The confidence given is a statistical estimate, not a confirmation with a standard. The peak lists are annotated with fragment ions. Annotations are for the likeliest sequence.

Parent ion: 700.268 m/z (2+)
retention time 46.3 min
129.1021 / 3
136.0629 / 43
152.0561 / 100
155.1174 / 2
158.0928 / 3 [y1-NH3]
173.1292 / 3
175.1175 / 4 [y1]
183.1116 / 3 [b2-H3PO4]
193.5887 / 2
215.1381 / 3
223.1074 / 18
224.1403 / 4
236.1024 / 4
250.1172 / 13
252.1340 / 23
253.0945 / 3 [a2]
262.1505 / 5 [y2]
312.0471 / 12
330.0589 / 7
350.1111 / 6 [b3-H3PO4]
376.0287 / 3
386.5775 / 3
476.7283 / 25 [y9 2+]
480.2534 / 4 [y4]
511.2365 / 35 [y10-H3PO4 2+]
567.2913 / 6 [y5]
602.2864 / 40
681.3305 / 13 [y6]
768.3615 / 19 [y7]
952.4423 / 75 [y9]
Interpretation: S[Phospho]LS[Phospho]PSSNSAFSR - high, 99%
Mods: phosphorylation on S1 and phosphorylation on S3 | Chemical formula: C51H84N16O26P2 | Theoretical neutral mass: 1398.5218 Da | Matched intensity: 41% | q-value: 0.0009 | Protein match: Junctional cadherin 5-associated protein (JCAD, Q9P266) | Protein positions: 755-766 | Protein's organism: Homo sapiens

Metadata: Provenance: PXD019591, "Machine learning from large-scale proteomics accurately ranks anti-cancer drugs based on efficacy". Source organism: Homo sapiens. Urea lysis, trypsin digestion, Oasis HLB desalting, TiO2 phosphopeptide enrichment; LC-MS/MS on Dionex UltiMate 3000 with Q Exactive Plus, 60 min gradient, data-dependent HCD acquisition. The sample: material: cancer cell line. Proteolysis was carried out with trypsin. The spectra were recorded on Q Exactive Plus.